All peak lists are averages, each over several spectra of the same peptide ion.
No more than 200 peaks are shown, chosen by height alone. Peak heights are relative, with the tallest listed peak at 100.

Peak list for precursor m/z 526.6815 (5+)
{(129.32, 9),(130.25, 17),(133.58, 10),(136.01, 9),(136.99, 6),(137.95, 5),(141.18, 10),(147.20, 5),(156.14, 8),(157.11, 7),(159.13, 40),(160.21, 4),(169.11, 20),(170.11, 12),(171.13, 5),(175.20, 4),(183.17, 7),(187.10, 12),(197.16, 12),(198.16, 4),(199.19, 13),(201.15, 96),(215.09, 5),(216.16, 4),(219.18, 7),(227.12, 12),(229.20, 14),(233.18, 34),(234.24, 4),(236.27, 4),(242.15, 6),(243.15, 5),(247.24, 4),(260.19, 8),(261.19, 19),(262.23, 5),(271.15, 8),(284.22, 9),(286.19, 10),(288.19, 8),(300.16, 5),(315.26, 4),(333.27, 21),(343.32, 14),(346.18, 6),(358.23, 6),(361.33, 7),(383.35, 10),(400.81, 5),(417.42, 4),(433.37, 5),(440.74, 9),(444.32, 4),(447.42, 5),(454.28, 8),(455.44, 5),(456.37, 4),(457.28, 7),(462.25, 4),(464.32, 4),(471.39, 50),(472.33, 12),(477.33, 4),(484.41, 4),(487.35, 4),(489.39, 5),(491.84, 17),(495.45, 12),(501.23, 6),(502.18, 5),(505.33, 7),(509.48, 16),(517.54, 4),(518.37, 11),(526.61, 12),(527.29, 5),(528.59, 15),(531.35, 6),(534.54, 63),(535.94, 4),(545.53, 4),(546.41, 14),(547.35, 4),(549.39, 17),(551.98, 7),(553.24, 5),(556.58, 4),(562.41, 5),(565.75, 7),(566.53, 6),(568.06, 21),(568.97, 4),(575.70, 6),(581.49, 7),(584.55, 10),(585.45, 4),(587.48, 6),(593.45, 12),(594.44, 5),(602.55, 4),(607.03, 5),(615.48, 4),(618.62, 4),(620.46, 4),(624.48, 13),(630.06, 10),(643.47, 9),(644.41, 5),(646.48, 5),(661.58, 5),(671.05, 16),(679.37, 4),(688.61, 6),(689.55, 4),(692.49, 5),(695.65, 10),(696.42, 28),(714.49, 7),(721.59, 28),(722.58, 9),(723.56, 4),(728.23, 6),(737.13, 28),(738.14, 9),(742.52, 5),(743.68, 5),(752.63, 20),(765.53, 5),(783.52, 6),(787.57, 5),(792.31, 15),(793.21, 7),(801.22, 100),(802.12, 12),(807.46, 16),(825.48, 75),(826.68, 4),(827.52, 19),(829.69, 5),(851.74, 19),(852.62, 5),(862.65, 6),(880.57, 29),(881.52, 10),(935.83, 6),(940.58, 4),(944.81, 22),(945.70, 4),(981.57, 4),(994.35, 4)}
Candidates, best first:
1. LFVGEPVWTPYNRPHDHLPARK | secure
PTMs: none
Formula: C123H181N35O30
Calculated mass: 2628.3714 Da
Residues whose order the peaks leave open: L1-F2, V3-G4, N12-D16, P19-R21
Peak assignments:
imm. Y: 136.01
y1: 147.20
imm. W: 159.13
a2: 233.18
b2: 261.19
b4: 417.42
y4: 471.39
y4+i: 472.33
y13^3: 534.54
b5: 546.41
b5+i: 547.35
y5: 584.55
y5+i: 585.45
b6: 643.47
y11^2: 671.05
y17^3: 695.65
y6: 721.59
y6+i: 722.58
b7: 742.52
y12^2: 752.63
y13^2: 801.22
y14^2: 851.74
y15^2: 944.81

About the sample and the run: Derived from Zea mays. The method of fragmentation was HCD. Fragment tolerance: 0.5 m/z.